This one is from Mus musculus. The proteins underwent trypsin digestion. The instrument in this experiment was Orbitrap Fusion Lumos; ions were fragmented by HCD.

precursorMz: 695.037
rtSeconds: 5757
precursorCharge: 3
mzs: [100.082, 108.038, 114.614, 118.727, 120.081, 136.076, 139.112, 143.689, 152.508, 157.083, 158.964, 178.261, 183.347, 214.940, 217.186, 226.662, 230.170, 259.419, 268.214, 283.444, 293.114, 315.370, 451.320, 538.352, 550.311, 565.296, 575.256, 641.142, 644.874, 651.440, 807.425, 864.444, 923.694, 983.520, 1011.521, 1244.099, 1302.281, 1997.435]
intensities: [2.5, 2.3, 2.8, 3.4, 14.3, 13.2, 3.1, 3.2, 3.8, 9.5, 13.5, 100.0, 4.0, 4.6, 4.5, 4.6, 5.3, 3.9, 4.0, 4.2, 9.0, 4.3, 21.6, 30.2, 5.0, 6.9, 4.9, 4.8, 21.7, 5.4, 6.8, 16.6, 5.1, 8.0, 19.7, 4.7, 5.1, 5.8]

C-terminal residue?
Lysine, symbol K.

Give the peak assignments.
y2: 538.352
y1: 451.320
b6: 1011.521
b5: 864.444
immonium F: 120.081
immonium Y: 136.076
a6: 983.520
b2: 565.296
b4: 807.425
y3: 651.440

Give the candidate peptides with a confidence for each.
1) (+304.21)-EMLEGFYEEISK(+304.21) | 99%

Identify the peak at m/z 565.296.
The ion observed at m/z 565.296 is b2. It represents the first 2 residues (EM), charge 1+.